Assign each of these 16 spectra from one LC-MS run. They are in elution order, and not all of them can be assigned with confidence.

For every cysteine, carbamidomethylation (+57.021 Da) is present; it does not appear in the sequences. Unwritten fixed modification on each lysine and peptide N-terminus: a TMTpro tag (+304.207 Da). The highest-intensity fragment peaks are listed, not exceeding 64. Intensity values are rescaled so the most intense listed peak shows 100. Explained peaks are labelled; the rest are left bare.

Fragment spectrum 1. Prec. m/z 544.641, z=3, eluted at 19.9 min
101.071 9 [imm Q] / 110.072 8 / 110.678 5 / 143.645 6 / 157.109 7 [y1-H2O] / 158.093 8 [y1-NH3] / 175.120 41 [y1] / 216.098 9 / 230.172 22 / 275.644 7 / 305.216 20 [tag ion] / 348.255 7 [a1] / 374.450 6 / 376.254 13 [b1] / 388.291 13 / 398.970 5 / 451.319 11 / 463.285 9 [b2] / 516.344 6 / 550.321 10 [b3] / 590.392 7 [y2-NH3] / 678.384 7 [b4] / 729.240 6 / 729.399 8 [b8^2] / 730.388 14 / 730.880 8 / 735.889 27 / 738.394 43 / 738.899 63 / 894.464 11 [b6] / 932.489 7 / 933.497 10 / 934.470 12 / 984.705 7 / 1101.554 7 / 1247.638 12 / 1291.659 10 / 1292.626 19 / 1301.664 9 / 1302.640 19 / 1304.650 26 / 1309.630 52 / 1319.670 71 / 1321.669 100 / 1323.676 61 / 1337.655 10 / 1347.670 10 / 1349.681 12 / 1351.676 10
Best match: ASSQSEMKR
Confidence in the match: 0.80

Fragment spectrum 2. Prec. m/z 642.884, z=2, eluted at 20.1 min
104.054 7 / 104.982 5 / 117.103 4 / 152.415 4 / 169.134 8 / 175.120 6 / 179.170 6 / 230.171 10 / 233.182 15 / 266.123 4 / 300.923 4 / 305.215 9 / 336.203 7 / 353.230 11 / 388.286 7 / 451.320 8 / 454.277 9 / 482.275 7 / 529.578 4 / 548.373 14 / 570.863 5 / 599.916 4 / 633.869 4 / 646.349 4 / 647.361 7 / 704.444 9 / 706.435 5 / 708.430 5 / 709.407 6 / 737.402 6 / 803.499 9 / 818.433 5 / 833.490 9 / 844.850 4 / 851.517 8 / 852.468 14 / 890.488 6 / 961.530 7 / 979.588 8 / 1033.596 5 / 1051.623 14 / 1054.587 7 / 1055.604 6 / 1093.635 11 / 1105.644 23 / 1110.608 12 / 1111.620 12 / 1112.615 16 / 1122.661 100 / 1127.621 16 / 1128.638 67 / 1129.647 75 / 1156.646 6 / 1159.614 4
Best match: not identified

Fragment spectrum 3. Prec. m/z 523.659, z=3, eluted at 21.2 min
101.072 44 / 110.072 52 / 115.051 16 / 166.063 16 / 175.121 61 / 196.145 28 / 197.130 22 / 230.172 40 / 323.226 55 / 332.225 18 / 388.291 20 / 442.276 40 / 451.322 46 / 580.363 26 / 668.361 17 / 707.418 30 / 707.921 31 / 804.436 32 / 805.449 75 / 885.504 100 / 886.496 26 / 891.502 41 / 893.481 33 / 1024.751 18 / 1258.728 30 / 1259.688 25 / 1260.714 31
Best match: unidentified

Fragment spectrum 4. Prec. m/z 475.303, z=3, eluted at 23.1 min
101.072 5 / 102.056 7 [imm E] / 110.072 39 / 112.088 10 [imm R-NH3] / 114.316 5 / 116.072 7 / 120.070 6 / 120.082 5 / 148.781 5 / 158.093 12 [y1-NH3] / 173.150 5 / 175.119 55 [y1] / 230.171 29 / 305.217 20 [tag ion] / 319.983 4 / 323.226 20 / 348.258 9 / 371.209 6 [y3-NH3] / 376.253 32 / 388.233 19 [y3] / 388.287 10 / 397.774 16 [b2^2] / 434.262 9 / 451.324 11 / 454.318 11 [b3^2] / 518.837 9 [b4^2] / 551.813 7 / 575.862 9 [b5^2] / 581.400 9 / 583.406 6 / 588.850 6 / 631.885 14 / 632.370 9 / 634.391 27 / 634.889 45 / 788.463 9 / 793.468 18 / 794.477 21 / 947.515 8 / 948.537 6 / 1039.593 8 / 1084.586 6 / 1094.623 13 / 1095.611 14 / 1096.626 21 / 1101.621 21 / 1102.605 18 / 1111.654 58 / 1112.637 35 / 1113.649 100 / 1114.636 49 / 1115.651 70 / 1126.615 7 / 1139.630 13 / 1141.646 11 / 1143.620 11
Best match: GKLENVR
Confidence in the match: 0.70

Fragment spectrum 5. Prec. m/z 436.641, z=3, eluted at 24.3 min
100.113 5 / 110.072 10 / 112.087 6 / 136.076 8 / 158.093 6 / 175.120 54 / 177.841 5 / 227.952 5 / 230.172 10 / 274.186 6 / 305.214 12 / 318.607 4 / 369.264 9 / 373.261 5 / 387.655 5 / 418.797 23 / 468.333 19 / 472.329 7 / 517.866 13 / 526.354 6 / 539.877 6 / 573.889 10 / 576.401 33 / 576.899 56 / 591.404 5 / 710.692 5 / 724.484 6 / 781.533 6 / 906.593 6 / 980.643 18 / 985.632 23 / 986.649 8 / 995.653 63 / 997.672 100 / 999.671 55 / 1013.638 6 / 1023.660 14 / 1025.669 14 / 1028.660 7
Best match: unassigned

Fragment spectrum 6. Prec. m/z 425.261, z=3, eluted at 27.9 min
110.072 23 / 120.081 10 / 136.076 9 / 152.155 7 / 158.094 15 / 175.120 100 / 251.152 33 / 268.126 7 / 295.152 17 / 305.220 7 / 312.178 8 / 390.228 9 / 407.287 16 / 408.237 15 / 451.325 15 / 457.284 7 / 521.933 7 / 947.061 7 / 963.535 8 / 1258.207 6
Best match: no peptide assigned

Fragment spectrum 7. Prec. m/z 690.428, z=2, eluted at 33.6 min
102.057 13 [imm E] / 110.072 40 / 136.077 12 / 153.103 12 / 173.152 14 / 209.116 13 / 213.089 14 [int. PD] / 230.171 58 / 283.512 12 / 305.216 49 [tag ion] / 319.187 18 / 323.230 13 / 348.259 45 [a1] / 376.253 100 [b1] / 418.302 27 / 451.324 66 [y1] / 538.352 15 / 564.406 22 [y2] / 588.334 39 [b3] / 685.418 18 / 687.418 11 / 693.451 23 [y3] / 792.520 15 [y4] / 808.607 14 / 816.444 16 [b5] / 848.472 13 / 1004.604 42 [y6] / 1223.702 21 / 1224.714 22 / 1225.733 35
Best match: APDVELK
Confidence in the match: 0.85

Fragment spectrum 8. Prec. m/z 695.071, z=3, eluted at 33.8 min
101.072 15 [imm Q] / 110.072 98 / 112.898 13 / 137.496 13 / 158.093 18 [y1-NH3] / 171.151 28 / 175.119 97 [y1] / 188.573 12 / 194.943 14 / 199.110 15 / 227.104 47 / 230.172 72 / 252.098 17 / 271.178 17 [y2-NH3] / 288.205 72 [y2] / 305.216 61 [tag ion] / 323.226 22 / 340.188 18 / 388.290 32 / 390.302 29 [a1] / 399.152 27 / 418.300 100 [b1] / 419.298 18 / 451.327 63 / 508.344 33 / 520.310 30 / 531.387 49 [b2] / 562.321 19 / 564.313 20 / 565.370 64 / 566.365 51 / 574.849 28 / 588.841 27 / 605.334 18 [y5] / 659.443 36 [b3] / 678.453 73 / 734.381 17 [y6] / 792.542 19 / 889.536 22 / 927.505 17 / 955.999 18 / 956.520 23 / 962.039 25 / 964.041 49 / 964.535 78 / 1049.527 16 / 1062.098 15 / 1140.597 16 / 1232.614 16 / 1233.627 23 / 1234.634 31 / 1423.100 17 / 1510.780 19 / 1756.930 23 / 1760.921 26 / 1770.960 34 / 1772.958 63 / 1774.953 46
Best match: LIQEEKESTELR
Confidence in the match: 0.95

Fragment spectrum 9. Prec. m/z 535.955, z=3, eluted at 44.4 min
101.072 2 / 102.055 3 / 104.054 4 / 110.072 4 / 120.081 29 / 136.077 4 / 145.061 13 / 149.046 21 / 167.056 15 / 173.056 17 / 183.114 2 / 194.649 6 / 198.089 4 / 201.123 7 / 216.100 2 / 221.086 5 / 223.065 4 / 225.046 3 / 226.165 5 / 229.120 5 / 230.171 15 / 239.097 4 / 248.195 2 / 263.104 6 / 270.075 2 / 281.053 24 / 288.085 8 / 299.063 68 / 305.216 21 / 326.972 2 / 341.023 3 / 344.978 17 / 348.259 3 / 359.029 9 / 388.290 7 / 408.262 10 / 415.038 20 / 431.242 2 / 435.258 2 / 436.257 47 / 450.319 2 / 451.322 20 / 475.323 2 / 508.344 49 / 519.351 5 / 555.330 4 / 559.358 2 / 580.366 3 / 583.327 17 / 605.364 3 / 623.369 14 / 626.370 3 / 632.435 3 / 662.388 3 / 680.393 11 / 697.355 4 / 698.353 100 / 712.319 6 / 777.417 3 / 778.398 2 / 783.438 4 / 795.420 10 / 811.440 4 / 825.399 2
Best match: unknown

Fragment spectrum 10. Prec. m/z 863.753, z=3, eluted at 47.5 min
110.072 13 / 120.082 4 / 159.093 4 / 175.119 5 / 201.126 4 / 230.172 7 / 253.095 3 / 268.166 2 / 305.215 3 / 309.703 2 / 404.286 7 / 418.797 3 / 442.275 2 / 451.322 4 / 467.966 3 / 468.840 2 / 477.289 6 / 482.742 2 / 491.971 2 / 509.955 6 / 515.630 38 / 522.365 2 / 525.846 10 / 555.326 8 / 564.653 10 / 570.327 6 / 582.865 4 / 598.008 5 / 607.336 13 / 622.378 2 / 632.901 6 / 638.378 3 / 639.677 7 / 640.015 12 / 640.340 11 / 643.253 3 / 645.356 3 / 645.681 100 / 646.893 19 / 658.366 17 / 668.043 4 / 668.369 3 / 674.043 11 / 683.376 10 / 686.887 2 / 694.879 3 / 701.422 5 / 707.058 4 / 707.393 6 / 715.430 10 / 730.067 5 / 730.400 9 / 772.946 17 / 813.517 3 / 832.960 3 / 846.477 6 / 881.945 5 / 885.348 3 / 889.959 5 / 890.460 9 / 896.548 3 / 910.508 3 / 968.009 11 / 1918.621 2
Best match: unassigned

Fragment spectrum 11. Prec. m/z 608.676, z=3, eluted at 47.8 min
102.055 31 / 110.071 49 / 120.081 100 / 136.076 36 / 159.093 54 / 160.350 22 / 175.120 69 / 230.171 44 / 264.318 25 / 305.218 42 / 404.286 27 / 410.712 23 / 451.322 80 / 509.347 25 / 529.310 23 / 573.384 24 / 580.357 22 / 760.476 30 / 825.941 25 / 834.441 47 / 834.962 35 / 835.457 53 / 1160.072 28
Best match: unassigned

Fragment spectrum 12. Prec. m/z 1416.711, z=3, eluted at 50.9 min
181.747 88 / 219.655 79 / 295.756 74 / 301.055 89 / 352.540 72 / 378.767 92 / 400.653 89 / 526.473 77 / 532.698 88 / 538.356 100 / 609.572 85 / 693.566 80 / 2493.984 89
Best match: unknown

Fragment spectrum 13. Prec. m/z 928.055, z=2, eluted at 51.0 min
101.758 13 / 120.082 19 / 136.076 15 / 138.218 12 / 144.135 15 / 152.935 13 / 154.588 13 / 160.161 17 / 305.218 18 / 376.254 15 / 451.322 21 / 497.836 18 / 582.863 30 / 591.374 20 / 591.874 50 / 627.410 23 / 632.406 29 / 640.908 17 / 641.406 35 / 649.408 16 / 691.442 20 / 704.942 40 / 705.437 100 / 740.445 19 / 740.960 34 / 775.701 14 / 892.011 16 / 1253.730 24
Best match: unidentified

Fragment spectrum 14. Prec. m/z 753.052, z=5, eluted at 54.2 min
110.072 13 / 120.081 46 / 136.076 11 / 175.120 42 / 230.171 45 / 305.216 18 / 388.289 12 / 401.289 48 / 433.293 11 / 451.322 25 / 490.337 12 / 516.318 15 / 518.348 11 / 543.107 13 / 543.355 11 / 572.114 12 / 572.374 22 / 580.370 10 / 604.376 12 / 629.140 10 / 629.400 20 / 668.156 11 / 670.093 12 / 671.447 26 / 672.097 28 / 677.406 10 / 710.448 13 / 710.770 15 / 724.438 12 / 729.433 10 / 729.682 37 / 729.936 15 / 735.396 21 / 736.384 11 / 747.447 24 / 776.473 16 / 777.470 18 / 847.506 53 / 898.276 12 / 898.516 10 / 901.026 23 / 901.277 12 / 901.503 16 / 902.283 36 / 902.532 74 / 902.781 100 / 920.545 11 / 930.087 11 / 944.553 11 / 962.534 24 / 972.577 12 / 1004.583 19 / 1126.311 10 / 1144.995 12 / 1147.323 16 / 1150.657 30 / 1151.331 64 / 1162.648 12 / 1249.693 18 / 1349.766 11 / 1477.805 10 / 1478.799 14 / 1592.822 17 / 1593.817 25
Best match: no peptide assigned

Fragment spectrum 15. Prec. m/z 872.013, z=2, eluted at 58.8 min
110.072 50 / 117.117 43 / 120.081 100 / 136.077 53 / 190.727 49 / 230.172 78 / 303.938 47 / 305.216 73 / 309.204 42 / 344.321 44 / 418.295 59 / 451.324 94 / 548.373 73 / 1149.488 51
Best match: no peptide assigned

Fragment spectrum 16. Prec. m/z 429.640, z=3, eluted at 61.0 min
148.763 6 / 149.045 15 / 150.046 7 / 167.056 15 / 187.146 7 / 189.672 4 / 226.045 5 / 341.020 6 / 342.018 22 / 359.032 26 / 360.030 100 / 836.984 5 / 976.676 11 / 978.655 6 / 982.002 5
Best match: unidentified

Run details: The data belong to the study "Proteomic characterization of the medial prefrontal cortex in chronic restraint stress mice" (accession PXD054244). The sample was taken from Mus musculus. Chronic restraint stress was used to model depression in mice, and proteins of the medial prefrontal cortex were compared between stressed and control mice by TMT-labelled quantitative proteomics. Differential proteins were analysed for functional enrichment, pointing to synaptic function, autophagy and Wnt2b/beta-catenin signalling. Conditions of this sample: material: medial prefrontal cortex. Protease: trypsin. The mass spectrometer was Orbitrap Fusion Lumos.